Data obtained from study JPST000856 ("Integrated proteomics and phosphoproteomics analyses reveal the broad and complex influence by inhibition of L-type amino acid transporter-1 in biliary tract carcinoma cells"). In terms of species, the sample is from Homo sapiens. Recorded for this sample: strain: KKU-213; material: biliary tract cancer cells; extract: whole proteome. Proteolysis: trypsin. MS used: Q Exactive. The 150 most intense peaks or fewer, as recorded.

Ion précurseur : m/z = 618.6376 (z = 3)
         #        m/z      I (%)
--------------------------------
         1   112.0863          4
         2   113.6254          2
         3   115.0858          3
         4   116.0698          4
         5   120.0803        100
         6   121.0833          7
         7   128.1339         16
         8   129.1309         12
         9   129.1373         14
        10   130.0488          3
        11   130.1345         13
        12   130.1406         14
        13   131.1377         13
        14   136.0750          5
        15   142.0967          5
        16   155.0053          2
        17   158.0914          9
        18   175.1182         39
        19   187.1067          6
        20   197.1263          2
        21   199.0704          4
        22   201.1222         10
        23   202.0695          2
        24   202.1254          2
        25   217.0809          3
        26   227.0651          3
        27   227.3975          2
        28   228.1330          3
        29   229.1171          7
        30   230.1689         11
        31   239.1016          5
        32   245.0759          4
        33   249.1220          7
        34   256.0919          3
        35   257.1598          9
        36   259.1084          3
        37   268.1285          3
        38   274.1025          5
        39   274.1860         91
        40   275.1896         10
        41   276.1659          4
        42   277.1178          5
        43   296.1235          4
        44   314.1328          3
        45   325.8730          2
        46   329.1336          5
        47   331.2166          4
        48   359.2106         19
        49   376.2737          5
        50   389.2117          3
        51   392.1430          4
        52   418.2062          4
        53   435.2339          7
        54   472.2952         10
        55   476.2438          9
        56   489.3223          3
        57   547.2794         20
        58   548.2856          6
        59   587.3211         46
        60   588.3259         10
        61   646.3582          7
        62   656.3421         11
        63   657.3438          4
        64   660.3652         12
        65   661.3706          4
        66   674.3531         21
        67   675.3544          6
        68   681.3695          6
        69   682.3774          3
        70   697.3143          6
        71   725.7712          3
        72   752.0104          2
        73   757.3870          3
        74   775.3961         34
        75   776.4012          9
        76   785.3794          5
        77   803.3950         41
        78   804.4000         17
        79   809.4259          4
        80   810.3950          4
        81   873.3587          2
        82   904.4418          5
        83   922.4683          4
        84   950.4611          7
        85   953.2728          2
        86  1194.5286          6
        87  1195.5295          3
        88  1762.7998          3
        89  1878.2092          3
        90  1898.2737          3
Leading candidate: [TMT6plex]-ELDSEFEDLASDVR
How sure: secure
Precursor mass error: +0.9 ppm
Backbone bonds with an ion: 13 of 13
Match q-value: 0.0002
Protein match: PDZ domain-containing protein 8 (PDZD8, Q8NEN9)
Species: Homo sapiens
Order taken from the database: none
Fragment matches: 120.0803 F immonium, 274.1860 y2, 587.3211 b3, 803.3950 b5, 175.1182 y1, 775.3961 y7, 674.3531 b4, 547.2794 y5, 359.2106 b1, 804.4000 b5 isotope, 128.1339 tag reporter, 130.1406 tag reporter, 129.1373 tag reporter, 130.1345 tag reporter, 131.1377 tag reporter, 129.1309 tag reporter, 660.3652 y6, 656.3421 b4-H2O, 230.1689 cleaved tag, 588.3259 b3 isotope, 275.1896 y2 isotope, 472.2952 b2, 201.1222 int(LD-CO), 476.2438 y4, 158.0914 y1-NH3, 257.1598 y2-NH3, 776.4012 y7 isotope, 229.1171 int(LD), 950.4611 b6, 121.0833 F immonium isotope, 249.1220 int(EF-CO), 646.3582 a4, 675.3544 b4 isotope, 1194.5286 b8, 548.2856 y5 isotope, 277.1178 int(EF), 274.1025 int(ASD), 785.3794 b5-H2O, 331.2166 a1, 392.1430 int(FED), 657.3438 b4-H2O isotope, 199.0704 int(SE-H2O), 112.0863 R-NH3 immonium, 661.3706 y6 isotope, 245.0759 int(ED), 922.4683 a6, 757.3870 y7-H2O, 1195.5295 b8 isotope, 256.0919 int(ASD-H2O), 227.0651 int(ED-H2O), 389.2117 y3, 217.0809 int(SE), 259.1084 int(EF-H2O), 202.1254 int(LD-CO) isotope